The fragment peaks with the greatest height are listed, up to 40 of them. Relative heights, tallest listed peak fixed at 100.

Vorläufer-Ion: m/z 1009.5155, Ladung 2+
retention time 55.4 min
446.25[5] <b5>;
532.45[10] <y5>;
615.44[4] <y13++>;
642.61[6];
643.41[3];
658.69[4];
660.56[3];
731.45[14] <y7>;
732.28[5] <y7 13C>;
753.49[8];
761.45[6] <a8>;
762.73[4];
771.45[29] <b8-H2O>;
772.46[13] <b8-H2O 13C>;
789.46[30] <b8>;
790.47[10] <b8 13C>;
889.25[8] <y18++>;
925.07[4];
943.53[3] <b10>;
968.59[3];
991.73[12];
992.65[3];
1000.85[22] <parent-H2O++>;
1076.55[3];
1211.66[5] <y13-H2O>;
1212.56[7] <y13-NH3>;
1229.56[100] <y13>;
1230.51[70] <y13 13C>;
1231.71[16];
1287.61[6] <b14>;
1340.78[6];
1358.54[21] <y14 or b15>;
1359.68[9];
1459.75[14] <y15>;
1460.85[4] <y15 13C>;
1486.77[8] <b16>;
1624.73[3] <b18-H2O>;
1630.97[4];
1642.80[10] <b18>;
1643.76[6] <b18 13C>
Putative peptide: LGAFGLTEPGAGTDAQGVQTK
P(correct): 0.99
Modifications: none; Precursor mass error: +2.4 ppm; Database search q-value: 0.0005; Measured neutral mass: 2017.016 Da; Residues the ladder does not order: L1-A3, F4-G5, T7-E8, P9-G10, A11-D14, A15-Q16, G17-V18, Q19-K21

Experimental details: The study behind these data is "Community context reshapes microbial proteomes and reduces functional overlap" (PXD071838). Proteins were proteolysed with trypsin. Fragmentation mode: CID. The fragment scans are low resolution (about ±0.5 m/z).